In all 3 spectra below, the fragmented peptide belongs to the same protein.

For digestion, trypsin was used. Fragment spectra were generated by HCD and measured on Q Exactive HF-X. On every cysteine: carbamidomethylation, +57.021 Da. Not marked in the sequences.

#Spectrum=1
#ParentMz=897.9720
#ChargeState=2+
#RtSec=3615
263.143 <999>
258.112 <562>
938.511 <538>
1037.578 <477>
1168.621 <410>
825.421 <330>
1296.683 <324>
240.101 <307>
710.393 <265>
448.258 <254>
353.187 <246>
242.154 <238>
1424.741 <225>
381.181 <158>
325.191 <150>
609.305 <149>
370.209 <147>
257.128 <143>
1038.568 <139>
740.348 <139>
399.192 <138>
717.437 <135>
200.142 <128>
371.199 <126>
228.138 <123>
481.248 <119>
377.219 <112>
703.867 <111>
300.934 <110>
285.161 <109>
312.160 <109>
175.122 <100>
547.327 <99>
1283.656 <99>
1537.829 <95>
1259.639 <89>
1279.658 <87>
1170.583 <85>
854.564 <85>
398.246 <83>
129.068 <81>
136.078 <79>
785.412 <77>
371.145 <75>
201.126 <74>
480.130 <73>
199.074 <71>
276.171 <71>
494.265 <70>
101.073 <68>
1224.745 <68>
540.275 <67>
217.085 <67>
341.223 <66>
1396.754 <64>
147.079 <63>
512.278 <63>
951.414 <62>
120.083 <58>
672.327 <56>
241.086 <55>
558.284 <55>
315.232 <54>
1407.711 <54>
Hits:
#1 EQIQQMVLDYVATTR | 0.99
Assigned peaks: immonium Q at 101.073; immonium Y at 136.078; y(1) at 175.122; b(2)-H2O at 240.101; b(2)-NH3 at 241.086; int QI at 242.154; int QQ at 257.128; b(2) at 258.112; int YV at 263.143; y(2) at 276.171; b(3)-H2O at 353.187; b(3) at 371.199; y(3) at 377.219; y(4) at 448.258; b(4)-H2O at 481.248; y(5) at 547.327; b(5)-H2O at 609.305; y(12)-H2O++ at 703.867; y(6) at 710.393; b(6)-H2O at 740.348; y(7) at 825.421; y(8) at 938.511; y(9) at 1037.578; y(10) at 1168.621; y(11)-NH3 at 1279.658; y(11) at 1296.683; y(12)-NH3 at 1407.711; y(12) at 1424.741; y(13) at 1537.829

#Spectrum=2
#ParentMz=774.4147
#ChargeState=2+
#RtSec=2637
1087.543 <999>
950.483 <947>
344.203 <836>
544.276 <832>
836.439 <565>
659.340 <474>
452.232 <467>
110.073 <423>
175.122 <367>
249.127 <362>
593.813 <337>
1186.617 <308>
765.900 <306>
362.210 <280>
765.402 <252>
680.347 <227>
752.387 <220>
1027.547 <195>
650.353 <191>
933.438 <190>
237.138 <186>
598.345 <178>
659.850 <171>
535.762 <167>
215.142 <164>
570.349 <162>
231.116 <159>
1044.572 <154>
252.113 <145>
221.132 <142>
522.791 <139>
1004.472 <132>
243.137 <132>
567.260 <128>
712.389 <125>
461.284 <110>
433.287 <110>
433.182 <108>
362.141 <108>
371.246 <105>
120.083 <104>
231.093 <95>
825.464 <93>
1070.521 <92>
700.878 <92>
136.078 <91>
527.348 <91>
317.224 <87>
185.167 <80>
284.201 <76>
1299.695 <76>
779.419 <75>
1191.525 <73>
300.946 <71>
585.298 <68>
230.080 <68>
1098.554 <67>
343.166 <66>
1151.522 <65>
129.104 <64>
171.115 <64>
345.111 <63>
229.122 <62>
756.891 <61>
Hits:
#1 FTIVHNGVIDNYR | 0.99
Assigned peaks: immonium H at 110.073; immonium F at 120.083; immonium Y at 136.078; y(1) at 175.122; int TI at 215.142; a(2) at 221.132; int ID at 229.122; int DN at 230.080; b(2)-H2O at 231.116; int VH at 237.138; b(2) at 249.127; int HN at 252.113; int IDN at 343.166; b(3)-H2O at 344.203; b(3) at 362.210; a(4) at 433.287; y(3) at 452.232; b(4) at 461.284; y(9)-NH3++ at 535.762; y(9)++ at 544.276; y(4) at 567.260; a(5) at 570.349; y(10)-NH3++ at 585.298; y(10)++ at 593.813; b(5) at 598.345; y(11)++ at 650.353; y(5) at 680.347; y(12)++ at 700.878; b(6) at 712.389; b(7)-NH3 at 752.387; precursor-H2O++ at 765.402; precursor-NH3++ at 765.900; y(6) at 779.419; y(7) at 836.439; y(8) at 950.483; y(9)-NH3 at 1070.521; y(9) at 1087.543; y(10) at 1186.617; y(11) at 1299.695

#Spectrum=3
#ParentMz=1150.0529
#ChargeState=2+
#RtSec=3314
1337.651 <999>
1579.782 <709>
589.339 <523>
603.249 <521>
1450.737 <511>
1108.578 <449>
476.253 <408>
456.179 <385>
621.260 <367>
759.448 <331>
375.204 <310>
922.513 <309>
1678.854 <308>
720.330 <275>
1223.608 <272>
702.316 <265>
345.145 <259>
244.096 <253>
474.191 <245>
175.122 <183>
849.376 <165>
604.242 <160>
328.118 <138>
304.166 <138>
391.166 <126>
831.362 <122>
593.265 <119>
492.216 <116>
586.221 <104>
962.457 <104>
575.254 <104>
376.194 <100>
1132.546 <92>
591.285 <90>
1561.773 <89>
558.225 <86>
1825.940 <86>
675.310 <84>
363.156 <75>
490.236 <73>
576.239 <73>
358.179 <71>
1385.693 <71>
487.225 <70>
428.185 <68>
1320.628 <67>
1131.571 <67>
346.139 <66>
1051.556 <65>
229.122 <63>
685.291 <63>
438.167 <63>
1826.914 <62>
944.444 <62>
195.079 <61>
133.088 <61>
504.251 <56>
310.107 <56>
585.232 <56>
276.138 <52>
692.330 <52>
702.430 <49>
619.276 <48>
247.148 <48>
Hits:
#1 ETDQFVEINDGEYGILTAER | 0.99
Assigned peaks: y(1) at 175.122; int VE at 229.122; int DQ at 244.096; int FV at 247.148; int QF at 276.138; y(2) at 304.166; b(3)-H2O at 328.118; int TDQ at 345.145; y(3)-NH3 at 358.179; y(3) at 375.204; int FVE at 376.194; int DQF at 391.166; b(4)-H2O at 456.179; b(4) at 474.191; y(4) at 476.253; int DQFV at 490.236; int TDQF at 492.216; int QFVE at 504.251; y(5) at 589.339; a(5) at 593.265; b(5)-H2O at 603.249; b(5) at 621.260; a(6) at 692.330; b(6)-H2O at 702.316; y(6) at 702.430; b(6) at 720.330; y(7) at 759.448; b(7)-H2O at 831.362; b(7) at 849.376; y(8) at 922.513; b(8)-H2O at 944.444; b(8) at 962.457; y(9) at 1051.556; y(10) at 1108.578; y(11) at 1223.608; y(12)-NH3 at 1320.628; y(12) at 1337.651; y(13) at 1450.737; y(14)-H2O at 1561.773; y(14) at 1579.782; y(15) at 1678.854

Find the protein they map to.
Glutamine--fructose-6-phosphate aminotransferase [isomerizing] (glmS, A0A2X0QFP9, Brochothrix thermosphacta).

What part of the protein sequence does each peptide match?
FTIVHNGVIDNYR (95-107), ETDQFVEINDGEYGILTAER (200-219), EQIQQMVLDYVATTR (449-463).

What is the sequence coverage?
Coverage 8% (48/602 residues).